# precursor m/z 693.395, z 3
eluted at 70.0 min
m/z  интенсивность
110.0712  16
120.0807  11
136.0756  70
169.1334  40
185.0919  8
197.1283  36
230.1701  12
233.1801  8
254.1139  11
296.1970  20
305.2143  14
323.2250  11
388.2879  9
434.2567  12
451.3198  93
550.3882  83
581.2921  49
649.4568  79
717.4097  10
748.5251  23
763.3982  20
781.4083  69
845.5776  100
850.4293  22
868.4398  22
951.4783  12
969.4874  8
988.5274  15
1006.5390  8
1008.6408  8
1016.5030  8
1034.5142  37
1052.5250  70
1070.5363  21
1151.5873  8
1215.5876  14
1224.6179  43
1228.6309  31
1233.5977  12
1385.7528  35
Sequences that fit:
- [TMTpro]-EM[Oxidation]LSSTTYPVVVK[TMTpro] - 0.99
Mods: a TMTpro tag on the N-terminus, oxidation on M2 and a TMTpro tag on K13; Molecular formula: C81[13C]14H158N16[15N]4O28S; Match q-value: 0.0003; Species: Rattus norvegicus; Order not fixed by the main ion series: L3-S4
Peak labels: 136.0756: Imm-Y | 169.1334: internal PV-CO | 197.1283: internal PV | 296.1970: internal PVV | 305.2143: tag ion | 434.2567: b1 | 451.3198: y1 | 550.3882: y2 | 581.2921: b2 | 649.4568: y3 | 717.4097: b4-CH4SO | 748.5251: y4 | 763.3982: b4-H2O | 781.4083: b4 | 845.5776: y5 | 850.4293: b5-H2O | 868.4398: b5 | 951.4783: b6-H2O | 969.4874: b6 | 1006.5390: b7-CH4SO | 1008.6408: y6 | 1052.5250: b7-H2O | 1070.5363: b7 | 1215.5876: b8-H2O | 1233.5977: b8

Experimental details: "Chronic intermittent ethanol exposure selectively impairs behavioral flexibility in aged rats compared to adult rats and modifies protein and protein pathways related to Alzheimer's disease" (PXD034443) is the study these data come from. The sample material stems from Rattus norvegicus. Conditions of this sample: material: hippocampus; time: aged (70 weeks old at start); tmt mix: ethanol gavage and water gavage rats; fraction: 10. The enzyme used for digestion was trypsin. Mass spectrometer: Q Exactive HF.